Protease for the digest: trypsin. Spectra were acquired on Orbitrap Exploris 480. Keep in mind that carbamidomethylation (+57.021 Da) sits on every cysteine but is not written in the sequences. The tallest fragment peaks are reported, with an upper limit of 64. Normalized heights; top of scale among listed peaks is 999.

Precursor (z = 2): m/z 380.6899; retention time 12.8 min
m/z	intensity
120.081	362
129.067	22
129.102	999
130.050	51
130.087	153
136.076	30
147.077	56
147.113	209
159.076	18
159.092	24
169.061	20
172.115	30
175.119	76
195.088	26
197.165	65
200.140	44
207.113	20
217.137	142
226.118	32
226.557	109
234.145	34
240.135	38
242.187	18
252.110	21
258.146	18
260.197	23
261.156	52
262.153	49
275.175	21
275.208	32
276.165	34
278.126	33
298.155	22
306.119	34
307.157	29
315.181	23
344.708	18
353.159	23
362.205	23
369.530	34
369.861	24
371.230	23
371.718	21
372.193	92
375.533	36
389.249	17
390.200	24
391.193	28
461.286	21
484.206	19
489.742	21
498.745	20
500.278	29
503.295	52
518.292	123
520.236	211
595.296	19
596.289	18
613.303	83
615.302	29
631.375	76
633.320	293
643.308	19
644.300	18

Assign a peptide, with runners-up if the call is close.
FGGHTNK 95%

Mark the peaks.
120.081 immonium F | 129.102 y1-H2O | 130.087 y1-NH3 | 147.113 y1 | 252.110 int GGH | 261.156 y2 | 298.155 y6-H2O 2+ | 307.157 y6 2+ | 353.159 int HTN | 362.205 y3 | 595.296 y6-H2O | 613.303 y6

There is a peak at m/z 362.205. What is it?
m/z 362.205 represents y3, namely the last 3 residues (TNK), charge 1+.

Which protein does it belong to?
Small ribosomal subunit protein uS19 (rpsS, H9UD93), residues 80 to 86.